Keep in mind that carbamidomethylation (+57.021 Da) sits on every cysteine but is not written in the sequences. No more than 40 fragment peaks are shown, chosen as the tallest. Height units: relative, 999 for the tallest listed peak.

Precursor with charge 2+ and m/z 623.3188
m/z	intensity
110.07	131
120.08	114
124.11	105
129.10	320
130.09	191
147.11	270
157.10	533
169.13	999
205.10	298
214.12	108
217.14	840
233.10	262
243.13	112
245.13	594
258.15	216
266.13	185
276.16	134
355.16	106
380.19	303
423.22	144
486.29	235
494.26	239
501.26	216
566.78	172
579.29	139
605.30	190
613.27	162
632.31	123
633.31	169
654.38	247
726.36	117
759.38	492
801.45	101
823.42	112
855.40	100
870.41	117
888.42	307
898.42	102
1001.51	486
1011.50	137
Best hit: LMLEHQAFEK
Est. probability: 99%
PTMs: none
Theoretical neutral mass: 1244.6223 Da
Error: +0.6 ppm
Protein match: Transformation/transcription domain-associated protein (TRRAP, Q9Y4A5)
Observed mass: 1244.623 Da
Explained peaks:
imm(H)	110.07
imm(F)	120.08
y1-H2O	129.10
y1-NH3	130.09
y1	147.11
a2	217.14
LE internal	243.13
b2	245.13
y2-H2O	258.15
HQ internal	266.13
y2	276.16
y6²⁺	380.19
y3	423.22
y4	494.26
y8²⁺	501.26
y9²⁺	566.78
y5-NH3	605.30
y6	759.38
b7	823.42
y7-H2O	870.41
y7	888.42
y8	1001.51

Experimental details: Origin (species): Homo sapiens. Fragmentation was carried out by HCD.